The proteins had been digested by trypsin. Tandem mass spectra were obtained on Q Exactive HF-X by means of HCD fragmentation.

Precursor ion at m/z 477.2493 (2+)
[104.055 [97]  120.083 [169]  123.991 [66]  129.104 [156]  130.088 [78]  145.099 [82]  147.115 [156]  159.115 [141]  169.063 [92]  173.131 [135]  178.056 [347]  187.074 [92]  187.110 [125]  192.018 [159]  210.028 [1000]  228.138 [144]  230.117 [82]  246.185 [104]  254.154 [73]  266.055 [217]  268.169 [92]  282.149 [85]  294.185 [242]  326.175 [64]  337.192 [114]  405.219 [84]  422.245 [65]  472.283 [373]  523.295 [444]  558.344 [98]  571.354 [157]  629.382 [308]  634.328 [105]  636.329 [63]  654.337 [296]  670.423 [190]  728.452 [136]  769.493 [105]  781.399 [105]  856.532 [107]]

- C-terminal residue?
  K (lysine).

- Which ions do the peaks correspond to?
  147.115 = y1 +K, 294.185 = y2 +F, 422.245 = y3 +Q, 523.295 = y4 +T, 654.337 = y5 +M, 187.074 = b2 +EG, 129.104 = y1-H2O, 130.088 = y1-NH3, 405.219 = y3-NH3, 636.329 = y5-H2O, 169.063 = b2-H2O, 282.149 = b3-H2O, 104.055 = imm. M, 120.083 = imm. F

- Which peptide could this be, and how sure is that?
  #1 EGLMTQFK, probability 0.99

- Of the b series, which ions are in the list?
  b2.

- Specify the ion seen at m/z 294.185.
  What appears at m/z 294.185 is y2, namely the last 2 residues (FK), charge 1+.

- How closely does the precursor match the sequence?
  The calculated m/z comes out at 477.2417, for an error of +16.0 ppm.